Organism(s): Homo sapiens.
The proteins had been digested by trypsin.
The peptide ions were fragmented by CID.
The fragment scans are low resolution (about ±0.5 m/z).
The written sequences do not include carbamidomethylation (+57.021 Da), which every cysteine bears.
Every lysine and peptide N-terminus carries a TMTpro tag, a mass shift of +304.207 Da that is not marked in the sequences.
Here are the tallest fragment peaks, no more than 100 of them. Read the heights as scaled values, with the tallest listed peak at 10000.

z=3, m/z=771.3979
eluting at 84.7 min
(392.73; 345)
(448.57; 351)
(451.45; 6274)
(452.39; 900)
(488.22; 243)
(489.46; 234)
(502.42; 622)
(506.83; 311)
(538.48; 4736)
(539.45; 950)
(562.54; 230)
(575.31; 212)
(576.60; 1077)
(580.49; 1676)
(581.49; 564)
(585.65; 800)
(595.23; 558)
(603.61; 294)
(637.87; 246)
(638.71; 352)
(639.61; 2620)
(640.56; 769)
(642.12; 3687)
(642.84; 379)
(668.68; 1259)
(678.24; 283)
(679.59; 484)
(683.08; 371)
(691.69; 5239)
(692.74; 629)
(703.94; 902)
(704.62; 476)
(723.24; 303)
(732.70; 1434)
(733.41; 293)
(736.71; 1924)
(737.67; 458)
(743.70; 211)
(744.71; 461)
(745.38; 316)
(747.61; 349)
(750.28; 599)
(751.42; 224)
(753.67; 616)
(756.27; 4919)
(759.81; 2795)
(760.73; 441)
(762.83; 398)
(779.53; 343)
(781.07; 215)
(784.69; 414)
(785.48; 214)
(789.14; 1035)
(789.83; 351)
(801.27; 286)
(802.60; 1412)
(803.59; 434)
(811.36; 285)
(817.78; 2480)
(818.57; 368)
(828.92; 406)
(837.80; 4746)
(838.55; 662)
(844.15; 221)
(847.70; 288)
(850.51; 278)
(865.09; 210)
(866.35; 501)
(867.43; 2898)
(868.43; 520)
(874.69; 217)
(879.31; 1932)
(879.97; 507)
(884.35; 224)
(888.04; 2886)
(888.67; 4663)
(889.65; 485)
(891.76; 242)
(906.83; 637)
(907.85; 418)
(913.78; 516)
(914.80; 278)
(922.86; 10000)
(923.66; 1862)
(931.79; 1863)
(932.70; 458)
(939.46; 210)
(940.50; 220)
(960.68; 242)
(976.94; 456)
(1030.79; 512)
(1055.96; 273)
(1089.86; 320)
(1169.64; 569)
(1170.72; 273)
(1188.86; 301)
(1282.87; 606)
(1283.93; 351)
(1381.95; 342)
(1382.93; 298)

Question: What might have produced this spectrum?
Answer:
* CSNLCTEIVEYTSK | 0.99

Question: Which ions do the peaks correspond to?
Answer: y1 = 451.45, y1 isotope = 452.39, y2 = 538.48, y2 isotope = 539.45, b7-H2O++ = 576.60, b7++ = 585.65, y3 = 639.61, y3 isotope = 640.56, b8++ = 642.12, b9++ = 691.69, b10++ = 756.27, b4 = 779.53, y4 = 802.60, y4 isotope = 803.59, b11++ = 837.80, b12-H2O++ = 879.31, b12++ = 888.04, b13-H2O++ = 922.86, b13++ = 931.79, b5 = 939.46, b7 = 1169.64, b7 isotope = 1170.72

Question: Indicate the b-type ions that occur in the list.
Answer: b4, b5, b7, b8, b9, b10, b11, b12 and b13.

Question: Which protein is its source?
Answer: Ribonucleoside-diphosphate reductase large subunit (RRM1, P23921), residues 425 to 438.